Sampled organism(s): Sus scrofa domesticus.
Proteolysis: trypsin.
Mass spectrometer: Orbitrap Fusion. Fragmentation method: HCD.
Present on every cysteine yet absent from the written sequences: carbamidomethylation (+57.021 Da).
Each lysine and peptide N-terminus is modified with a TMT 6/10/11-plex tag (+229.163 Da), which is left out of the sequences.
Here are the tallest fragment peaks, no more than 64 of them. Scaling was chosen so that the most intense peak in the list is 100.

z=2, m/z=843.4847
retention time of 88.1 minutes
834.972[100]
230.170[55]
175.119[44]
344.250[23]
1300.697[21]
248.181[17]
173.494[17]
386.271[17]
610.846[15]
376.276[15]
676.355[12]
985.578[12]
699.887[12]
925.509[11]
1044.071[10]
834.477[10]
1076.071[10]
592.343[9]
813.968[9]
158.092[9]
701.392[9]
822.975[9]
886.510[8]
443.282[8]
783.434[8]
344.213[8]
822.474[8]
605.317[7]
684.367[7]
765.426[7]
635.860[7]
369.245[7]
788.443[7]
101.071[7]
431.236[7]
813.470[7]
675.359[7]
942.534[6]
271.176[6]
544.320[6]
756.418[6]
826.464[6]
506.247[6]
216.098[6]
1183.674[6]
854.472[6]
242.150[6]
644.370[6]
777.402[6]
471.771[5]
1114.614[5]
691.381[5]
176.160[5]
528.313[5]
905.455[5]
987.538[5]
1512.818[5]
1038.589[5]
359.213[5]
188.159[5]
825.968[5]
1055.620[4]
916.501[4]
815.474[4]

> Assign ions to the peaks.
175.119 (y1 +R), 815.474 (y7), 886.510 (y8 +A), 985.578 (y9 +V), 1114.614 (y10 +E), 1300.697 (y11 +W), 386.271 (b1 +R), 701.392 (b3 +WE), 942.534 (b6 +VAA), 471.771 (b6++), 1055.620 (b7 +L), 528.313 (b7++), 1183.674 (b8 +Q), 592.343 (b8++), 635.860 (b9++ +S), 699.887 (b10++ +Q), 158.092 (y1-NH3), 271.176 (y2-NH3), 684.367 (b3-NH3), 783.434 (b4-NH3), 854.472 (b5-NH3), 925.509 (b6-NH3), 1038.589 (b7-NH3), 691.381 (b10-NH3++), 834.477 (parent-H2O++), 834.972 (parent-NH3++), 216.098 (int. QS), 242.150 (int. LQ), 101.071 (immonium Q), 230.170 (cleaved tag)

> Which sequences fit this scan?
RWEVAALQSQLR (confidence 99%)

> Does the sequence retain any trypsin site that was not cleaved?
After R1; 1 in total.